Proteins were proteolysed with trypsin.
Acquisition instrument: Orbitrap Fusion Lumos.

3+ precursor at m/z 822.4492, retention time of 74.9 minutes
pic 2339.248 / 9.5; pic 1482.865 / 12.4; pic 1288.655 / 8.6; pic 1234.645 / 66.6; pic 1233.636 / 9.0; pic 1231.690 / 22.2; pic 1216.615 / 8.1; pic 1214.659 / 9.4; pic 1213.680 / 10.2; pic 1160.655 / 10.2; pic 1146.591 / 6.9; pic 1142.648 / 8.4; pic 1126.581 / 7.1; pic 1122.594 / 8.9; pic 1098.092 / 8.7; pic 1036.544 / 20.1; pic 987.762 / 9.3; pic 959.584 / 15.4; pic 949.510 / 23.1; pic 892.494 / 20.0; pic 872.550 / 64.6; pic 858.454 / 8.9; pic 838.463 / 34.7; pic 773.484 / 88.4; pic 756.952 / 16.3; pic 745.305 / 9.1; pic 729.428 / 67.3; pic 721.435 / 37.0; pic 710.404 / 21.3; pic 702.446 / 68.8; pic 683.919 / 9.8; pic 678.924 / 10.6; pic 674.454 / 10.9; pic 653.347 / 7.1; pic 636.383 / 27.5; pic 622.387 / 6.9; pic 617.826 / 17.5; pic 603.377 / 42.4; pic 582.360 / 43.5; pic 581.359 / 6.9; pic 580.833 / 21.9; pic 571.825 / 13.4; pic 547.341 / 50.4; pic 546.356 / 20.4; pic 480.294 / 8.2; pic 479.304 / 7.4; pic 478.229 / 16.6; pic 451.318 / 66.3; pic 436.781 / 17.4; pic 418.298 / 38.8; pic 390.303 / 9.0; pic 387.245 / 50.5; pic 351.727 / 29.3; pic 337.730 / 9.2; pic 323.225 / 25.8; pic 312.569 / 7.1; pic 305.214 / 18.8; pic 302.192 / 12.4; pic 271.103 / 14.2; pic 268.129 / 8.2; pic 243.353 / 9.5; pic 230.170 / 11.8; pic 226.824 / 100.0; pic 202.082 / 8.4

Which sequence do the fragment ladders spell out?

With a charge of 3+, the precursor at m/z 822.4492 amounts to 2464.326 Da as a neutral molecule.

y ladder as read from the C-terminus, with water plus a proton (19.018) as the base:
y1 451.318: +432.300 = K(+304.21)
y2 582.360: +131.042 = M
y3 729.428: +147.068 = F
y4 892.494: +163.066 = Y
y5 949.510: +57.016 = G
y6 1036.544: +87.034 = S
y8 1234.645: +198.101 = a gap that fits P + T (order open)
MH+ exceeds the last y ion by 1230.69, corresponding to an open gap

b series, reading in from the N-terminus, initial value a proton (1.007):
b1 418.298: +417.291 = L/I with the terminal +304.21
b2 546.356: +128.058 = Q
b3 603.377: +57.021 = G
b4 702.446: +99.069 = V
b5 773.484: +71.038 = A
b6 872.550: +99.066 = V
b7 959.584: +87.034 = S
b9 1160.655: +201.071 = a gap that fits N + S (order open)
b10 1231.690: +71.035 = A

Combined: [+304.2071]-LQGVAVS<gap 201.071>A<gap 198.101>SGYFMK[+304.2071]. These steps give only the mass of each gap. L stands for leucine or isoleucine, which have the same mass.

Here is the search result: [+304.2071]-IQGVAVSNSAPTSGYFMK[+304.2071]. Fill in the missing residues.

The gap of 201.071 is NS, calculated 201.075.
The gap of 198.101 is PT, calculated 198.100.
The peptide's calculated mass is 2464.328 Da.

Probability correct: 99%
Labelled peaks: 451.32: y_1, 582.36: y_2, 729.43: y_3, 892.49: y_4, 949.51: y_5, 1036.54: y_6, 1234.65: y_8, 617.83: y_8²⁺, 653.35: y_9²⁺, 418.30: b_1, 546.36: b_2, 603.38: b_3, 702.45: b_4, 773.48: b_5, 872.55: b_6, 959.58: b_7, 1160.66: b_9, 1231.69: b_10, 1288.66: y_9-NH3, 1142.65: b_9-H2O, 1213.68: b_10-H2O, 1214.66: b_10-NH3, 390.30: a_1, 674.45: a_4, 202.08: SN internal, 305.21: cleaved tag